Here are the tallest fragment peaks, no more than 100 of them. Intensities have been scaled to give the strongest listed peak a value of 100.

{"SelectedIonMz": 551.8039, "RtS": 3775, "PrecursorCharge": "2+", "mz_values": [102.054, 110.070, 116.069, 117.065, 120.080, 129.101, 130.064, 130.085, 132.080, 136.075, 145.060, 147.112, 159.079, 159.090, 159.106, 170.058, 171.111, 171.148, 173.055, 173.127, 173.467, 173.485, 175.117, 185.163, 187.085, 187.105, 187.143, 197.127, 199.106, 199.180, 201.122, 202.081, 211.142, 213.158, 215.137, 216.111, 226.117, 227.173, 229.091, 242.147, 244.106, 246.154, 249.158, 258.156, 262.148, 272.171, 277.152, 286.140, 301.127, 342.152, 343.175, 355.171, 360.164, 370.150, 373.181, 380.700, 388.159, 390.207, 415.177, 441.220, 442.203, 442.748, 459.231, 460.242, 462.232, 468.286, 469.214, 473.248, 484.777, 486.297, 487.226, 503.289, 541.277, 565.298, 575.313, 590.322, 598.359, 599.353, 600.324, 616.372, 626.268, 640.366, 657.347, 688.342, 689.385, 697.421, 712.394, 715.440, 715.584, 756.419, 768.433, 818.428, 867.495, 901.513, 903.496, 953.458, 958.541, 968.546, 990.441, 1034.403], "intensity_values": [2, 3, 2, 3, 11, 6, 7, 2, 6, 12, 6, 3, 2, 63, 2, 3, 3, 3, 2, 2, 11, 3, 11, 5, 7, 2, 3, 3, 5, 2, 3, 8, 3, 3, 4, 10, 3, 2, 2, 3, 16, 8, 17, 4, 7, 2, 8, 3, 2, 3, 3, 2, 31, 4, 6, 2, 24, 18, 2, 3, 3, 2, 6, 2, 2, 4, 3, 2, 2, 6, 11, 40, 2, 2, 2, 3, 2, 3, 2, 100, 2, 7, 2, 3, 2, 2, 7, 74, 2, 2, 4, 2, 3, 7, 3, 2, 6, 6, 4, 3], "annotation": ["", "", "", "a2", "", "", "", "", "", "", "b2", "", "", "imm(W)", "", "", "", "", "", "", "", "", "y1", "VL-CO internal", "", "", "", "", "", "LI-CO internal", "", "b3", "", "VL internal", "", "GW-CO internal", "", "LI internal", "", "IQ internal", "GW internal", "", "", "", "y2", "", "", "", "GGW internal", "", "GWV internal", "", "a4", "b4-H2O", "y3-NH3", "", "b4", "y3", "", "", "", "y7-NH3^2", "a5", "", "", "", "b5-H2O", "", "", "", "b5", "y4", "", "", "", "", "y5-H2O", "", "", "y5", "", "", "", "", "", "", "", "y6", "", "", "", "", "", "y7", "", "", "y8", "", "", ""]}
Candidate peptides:
- SGGWVLIQSR (firm)
Calculated monoisotopic mass: 1101.5931 Da; Mass error: +0.1 ppm; Matched intensity: 64%; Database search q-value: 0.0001; Taxon: Labeo rohita; Stretches of unproven order: S1-G2

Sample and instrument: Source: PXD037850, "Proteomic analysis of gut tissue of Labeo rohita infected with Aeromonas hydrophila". Sample origin: Labeo rohita. Proteolysis was carried out with trypsin. Peptides were fragmented with HCD and the spectra were recorded on Orbitrap Fusion.